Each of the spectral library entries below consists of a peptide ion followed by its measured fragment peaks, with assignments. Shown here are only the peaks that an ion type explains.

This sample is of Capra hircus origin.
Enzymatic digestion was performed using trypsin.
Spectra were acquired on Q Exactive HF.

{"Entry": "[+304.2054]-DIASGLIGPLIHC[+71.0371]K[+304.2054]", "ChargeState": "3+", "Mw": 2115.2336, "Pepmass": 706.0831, "mz_values": [110.071,127.087,155.082,183.149,211.145,251.151,268.167,284.117,305.209,312.113,381.712,420.236,451.313,505.333,533.323,571.828,604.354,608.338,625.363,691.389,730.398,748.411,762.421,833.501,861.496,974.586,1031.599,1142.660], "intensity_values": [92,13,30,14,16,24,21,8,19,16,49,93,52,9,42,11,26,8,73,20,25,90,53,29,100,32,42,13], "annotation": ["imm(H)","internal GP-CO","internal GP","internal PL-CO","internal PL","internal IH","internal IGP","internal HC[+71.0371]-CO","whole tag","internal HC[+71.0371]","y3²⁺","b1","y1","a2","b2","y7²⁺","b3","y2-NH3","y2","b4","b5-H2O","b5","y3","a6","b6","b7","b8","y7"]}
Probability: 0.90

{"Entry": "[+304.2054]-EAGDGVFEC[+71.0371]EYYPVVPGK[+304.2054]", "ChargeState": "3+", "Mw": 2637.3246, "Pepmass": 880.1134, "mz_values": [102.055,136.076,169.134,197.129,296.197,303.198,434.253,451.315,505.289,508.335,562.308,605.389,677.335,704.457,734.361,805.428,833.426,900.583,980.499,1063.634,1109.540,1283.589,1412.624,1575.684], "intensity_values": [17,70,26,45,8,18,25,16,12,13,5,100,22,15,32,17,77,30,25,4,30,4,15,6], "annotation": ["imm(E)","imm(Y)","internal PV-CO","internal PV","internal PVV","y3²⁺","b1","y1","b2","y2","b3","y3","b4","y4","b5","a6","b6","y6","b7","y7","b8","b9","b10","b11"]}
Probability: 0.90